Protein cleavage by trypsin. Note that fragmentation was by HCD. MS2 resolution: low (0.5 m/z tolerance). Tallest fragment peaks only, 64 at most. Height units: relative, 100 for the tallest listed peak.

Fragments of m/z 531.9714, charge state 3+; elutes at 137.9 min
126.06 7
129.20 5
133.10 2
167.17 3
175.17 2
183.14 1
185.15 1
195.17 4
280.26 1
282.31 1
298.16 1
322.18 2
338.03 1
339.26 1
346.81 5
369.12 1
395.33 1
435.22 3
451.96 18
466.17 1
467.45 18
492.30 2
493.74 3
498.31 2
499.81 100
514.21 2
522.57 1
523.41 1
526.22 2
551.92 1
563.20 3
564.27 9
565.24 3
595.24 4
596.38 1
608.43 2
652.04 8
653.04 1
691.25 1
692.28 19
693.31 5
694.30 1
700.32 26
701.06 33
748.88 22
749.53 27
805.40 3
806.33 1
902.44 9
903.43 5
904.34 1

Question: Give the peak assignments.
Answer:
a2	167.17
y1	175.17
b2	195.17
y3	435.22
y7^2+ or b9^2+	451.96
y12^3+	467.45
y13^3+	499.81
parent-H2O^3+	526.22
b6	563.20
y4	564.27
y4 isotope	565.24
y10^2+	608.43
y11^2+	652.04
b7 or y5	692.28
y12^2+	700.32
y13^2+	748.88
y6	805.40
y6 isotope	806.33
y7 or b9	902.44

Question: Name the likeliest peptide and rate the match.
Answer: PPPSLAEPLKELFR, firm

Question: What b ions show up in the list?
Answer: b2 and b6.

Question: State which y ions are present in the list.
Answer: y1, y3, y4, y6, y10, y11, y12 and y13.

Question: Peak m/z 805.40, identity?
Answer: You are looking at y6 at m/z 805.40, which corresponds to the last 6 residues (LKELFR), charge 1+.

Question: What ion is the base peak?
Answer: The ion observed at m/z 499.81 is y13^3+. It represents the last 13 residues (PPSLAEPLKELFR), charge 3+.